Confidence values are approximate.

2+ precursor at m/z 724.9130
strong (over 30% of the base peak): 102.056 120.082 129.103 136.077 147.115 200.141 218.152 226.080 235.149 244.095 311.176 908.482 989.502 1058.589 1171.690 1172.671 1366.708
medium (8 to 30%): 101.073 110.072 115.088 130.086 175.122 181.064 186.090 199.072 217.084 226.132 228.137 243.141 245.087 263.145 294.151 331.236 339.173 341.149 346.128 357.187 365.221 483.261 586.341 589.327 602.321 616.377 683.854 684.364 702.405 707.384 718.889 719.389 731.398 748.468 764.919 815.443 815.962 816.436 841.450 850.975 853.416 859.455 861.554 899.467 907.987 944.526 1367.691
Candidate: SEEELLVIFNKK
Estimated confidence: very likely, 90%
Modified residues: none
Elemental formula: C66H109N15O21
Calculated mass: 1447.7922 Da
Explained intensity: 17%
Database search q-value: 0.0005
From protein: Cell growth-regulating nucleolar protein (LYAR, Q9NX58)
Position in protein: 350-361
Organism: Homo sapiens
Observed mass: 1447.811 Da
Residues whose order the peaks leave open: S1-E2, E4-L5, V7-K11
Assigned peaks:
ion	m/z
y1-H2O	129.103
y1	147.115
imm F	120.082
imm E	102.056
b3	346.128
b2	217.084
b2-H2O	199.072
y1-NH3	130.086
y6	748.468
y7	861.554

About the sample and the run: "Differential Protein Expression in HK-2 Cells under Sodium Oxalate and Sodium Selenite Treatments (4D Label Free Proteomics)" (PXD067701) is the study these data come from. The analysed material came from Homo sapiens. Recorded for this sample: strain: HK-2; material: cells. The proteins had been digested by trypsin. Spectra were acquired by HCD fragmentation; the instrument was Q Exactive.